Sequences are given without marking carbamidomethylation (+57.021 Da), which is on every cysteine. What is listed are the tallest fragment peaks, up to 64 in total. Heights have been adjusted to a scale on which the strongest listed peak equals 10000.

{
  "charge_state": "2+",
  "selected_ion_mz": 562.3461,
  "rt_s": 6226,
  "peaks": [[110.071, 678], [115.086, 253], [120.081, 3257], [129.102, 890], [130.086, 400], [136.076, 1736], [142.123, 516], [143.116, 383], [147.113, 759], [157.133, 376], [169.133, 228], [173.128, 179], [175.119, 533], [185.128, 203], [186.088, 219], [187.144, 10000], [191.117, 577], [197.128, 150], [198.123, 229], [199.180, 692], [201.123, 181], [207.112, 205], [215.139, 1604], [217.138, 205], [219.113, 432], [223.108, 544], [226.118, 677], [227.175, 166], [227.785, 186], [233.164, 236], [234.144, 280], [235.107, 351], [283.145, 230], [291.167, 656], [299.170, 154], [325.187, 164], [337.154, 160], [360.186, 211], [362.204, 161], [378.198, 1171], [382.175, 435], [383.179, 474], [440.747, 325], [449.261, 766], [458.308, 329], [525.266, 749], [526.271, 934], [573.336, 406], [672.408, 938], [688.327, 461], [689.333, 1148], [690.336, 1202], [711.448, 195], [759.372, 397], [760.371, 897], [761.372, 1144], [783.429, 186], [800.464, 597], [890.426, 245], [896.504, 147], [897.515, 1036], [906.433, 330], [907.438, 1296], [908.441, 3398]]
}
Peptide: LLPQVDAVLR [90%]
PTMs: none
Calculated mass: 1122.6761 Da
Precursor mass error: +1.4 ppm
Bond coverage: 6 of 9
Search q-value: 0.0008
From protein: Zinc finger CCHC domain-containing protein 2 (Zcchc2, Q69ZB8)
Protein positions: 190-199
Taxon: Mus musculus
Annotation:
* 175.119 = y(1)
* 199.180 = a(2)
* 227.175 = b(2)
* 440.747 = y(8)-17^2+
* 449.261 = y(8)^2+
* 458.308 = y(4)
* 573.336 = y(5)
* 672.408 = y(6)
* 783.429 = y(7)-17
* 800.464 = y(7)
* 897.515 = y(8)
Looks chimeric with: TIFAYFSGSK/2 at m/z 560.79, with y(1) 147.113, b(2) 215.139, y(2) 234.144, y(3) 291.167, y(4) 378.198, y(5) 525.266, y(6) 688.327, y(7) 759.372, y(8) 906.433

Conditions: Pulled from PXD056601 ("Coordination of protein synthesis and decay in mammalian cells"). Sample species: Mus musculus. The peptides result from digestion with trypsin. Instrument: Orbitrap Exploris 480 (fragmentation by HCD).